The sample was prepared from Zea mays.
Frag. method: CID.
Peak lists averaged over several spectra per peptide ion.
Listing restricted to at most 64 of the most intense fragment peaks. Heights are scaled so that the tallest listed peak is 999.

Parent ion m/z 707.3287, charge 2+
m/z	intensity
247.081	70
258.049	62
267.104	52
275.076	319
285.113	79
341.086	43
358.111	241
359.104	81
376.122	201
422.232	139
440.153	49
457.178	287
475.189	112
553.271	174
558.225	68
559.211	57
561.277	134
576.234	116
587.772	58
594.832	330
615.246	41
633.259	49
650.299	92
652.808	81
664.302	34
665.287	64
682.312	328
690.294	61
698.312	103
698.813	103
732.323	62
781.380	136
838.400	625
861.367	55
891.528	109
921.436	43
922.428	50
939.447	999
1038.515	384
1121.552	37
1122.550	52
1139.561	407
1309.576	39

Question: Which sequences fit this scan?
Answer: NC(+57.02)TVTGVEMFQK, probability 99%

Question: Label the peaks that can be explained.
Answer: 939.45 y8, 838.40 y7, 1139.56 y10, 1038.52 y9, 682.31 y5, 275.08 b2, 457.18 b4-H2O, 358.11 b3-H2O, 376.12 b3, 553.27 y4, 422.23 y3, 781.38 y6, 561.28 y10-H2O^2, 576.23 b5, 475.19 b4, 698.81 parent-NH3^2, 698.31 parent-H2O^2, 650.30 y11^2, 247.08 a2, 558.23 b5-H2O, 665.29 y5-NH3, 258.05 b2-NH3, 732.32 b7, 559.21 b5-NH3, 861.37 b8, 1122.55 y10-H2O iso1, 922.43 y8-NH3, 633.26 b6, 921.44 y8-H2O, 615.25 b6-H2O, 1121.55 y10-H2O, 664.30 y5-H2O